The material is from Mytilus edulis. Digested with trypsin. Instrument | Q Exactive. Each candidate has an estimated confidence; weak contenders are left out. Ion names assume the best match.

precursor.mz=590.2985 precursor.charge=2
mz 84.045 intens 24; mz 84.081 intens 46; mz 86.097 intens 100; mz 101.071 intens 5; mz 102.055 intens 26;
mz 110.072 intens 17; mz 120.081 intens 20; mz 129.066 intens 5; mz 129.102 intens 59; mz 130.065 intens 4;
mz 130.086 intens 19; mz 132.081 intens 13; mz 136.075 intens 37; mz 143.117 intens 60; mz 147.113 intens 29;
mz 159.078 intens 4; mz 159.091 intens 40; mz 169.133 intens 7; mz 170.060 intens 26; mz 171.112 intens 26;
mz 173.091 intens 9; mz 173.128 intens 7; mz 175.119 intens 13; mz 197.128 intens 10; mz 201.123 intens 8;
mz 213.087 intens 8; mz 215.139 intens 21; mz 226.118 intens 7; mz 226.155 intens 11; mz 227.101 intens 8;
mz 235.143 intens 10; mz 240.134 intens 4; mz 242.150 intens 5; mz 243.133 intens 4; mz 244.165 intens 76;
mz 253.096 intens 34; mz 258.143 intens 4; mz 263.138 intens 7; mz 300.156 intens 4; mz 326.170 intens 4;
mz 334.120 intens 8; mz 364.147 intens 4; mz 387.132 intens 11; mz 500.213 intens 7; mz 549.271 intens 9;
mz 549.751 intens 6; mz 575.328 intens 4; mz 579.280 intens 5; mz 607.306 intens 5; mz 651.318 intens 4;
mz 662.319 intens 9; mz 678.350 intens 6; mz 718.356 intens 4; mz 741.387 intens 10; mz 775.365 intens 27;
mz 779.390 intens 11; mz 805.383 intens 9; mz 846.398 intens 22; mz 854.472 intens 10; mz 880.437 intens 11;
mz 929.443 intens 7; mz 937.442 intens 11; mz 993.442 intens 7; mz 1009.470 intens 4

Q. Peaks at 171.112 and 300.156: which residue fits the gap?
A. Gap of 129.044 observed, consistent with residue mass 129.043 for glutamate (E).

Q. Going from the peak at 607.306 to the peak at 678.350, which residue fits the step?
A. It works out to 71.044, which fits alanine (A) (residue mass 71.037).

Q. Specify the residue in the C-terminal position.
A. The residue is lysine (K).

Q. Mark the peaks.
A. 147.113 -> y1 +K | 244.165 -> y2 +P | 607.306 -> y5 +TFD | 678.350 -> y6 +A | 779.390 -> y7 +T | 880.437 -> y8 +T | 1009.470 -> y9 +E | 171.112 -> b2 +GL | 300.156 -> b3 +E | 129.102 -> y1-H2O | 130.086 -> y1-NH3 | 226.155 -> y2-H2O | 143.117 -> a2 | 364.147 -> internal-TFD | 84.045 -> imm. E-H2O | 84.081 -> imm. K-NH3 | 86.097 -> imm. L/I | 102.055 -> imm. E | 120.081 -> imm. F

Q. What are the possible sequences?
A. GLETTATFDPK
P(correct): 99%
Could also be: n/a